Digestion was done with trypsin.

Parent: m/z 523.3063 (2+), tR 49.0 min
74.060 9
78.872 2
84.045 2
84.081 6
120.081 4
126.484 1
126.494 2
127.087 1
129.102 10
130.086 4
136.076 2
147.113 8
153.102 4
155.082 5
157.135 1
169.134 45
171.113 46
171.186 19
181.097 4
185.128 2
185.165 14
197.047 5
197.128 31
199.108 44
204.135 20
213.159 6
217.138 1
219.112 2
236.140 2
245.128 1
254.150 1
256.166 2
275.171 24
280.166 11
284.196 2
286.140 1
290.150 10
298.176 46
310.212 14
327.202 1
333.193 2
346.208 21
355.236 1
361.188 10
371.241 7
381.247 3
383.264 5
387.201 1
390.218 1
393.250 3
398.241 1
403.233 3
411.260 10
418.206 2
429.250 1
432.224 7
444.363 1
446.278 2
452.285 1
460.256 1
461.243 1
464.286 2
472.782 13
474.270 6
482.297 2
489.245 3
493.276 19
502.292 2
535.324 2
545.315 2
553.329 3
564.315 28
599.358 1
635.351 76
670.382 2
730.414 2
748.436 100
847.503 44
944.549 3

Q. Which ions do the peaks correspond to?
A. 748.436 (y8), 635.351 (y7), 171.113 (a2), 298.176 (b3), 169.134 (internal-PV-CO), 199.108 (b2), 847.503 (y9), 197.128 (internal-PV), 564.315 (y6), 275.171 (y3), 346.208 (y4), 204.135 (y2), 493.276 (y5), 310.212 (internal-PVL), 185.165 (internal-VL-CO), 472.782 (y10++), 280.166 (b3-H2O), 361.188 (internal-AAFA), 290.150 (internal-AAF), 411.260 (b4), 129.102 (y1-H2O), 74.060 (a1), 147.113 (y1), 213.159 (internal-VL), 84.081 (K-NH3 immonium), 383.264 (a4), 130.086 (y1-NH3), 181.097 (b2-H2O), 120.081 (F immonium), 553.329 (b6), 403.233 (internal-LAAF), 944.549 (y10), 393.250 (b4-H2O), 381.247 (internal-PVLA), 256.166 (internal-LAA), 185.128 (internal-LA), 482.297 (b5), 464.286 (b5-H2O), 219.112 (internal-AF), 535.324 (b6-H2O), 284.196 (internal-VLA), 452.285 (internal-PVLAA), 355.236 (internal-VLAA), 599.358 (internal-PVLAAF), 157.135 (internal-LA-CO)

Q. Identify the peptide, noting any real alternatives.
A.
1. TPVLAAFAAGK, near certain, 99%

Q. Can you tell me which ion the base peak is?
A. Assignment for m/z 748.436: y8, i.e. the last 8 residues (LAAFAAGK), charge 1+.